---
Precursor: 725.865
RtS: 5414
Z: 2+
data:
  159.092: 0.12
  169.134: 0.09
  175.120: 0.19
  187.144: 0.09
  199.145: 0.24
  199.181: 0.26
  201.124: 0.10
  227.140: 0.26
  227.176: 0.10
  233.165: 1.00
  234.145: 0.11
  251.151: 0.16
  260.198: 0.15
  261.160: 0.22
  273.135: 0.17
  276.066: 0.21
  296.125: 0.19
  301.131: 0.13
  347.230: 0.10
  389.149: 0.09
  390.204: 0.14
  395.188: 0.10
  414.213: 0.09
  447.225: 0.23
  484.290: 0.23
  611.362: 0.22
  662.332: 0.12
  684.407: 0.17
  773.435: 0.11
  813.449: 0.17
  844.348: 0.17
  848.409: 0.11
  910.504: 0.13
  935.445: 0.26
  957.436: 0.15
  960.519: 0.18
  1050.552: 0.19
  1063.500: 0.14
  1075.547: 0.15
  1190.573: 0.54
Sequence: FLDDFESLHLSK - 99%
PTMs: none
Chemical formula: C67H99N15O21
Intensity explained: 38%
Bond coverage: 8 of 11
Source protein: Uncharacterized protein (101739385, A0A8R2DKW3)
Location: 189-200
Protein's organism: Bombyx mori
Stretches of unproven order: F1-L2, S7-L8, S11-K12
Peak annotations:
- y2, 234.145
- y3, 347.230
- y4, 484.290
- y6, 684.407
- y7, 813.449
- y8, 960.519
- y9, 1075.547
- y10, 1190.573
- b2, 261.160
- a2, 233.165

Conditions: The sample originates from Bombyx mori. Sample details: material: whole animal; time: pupa, day 3 post-pupation; stage: pupa. The proteins were cleaved with trypsin. MS/MS on Orbitrap Exploris 480, fragmentation by HCD.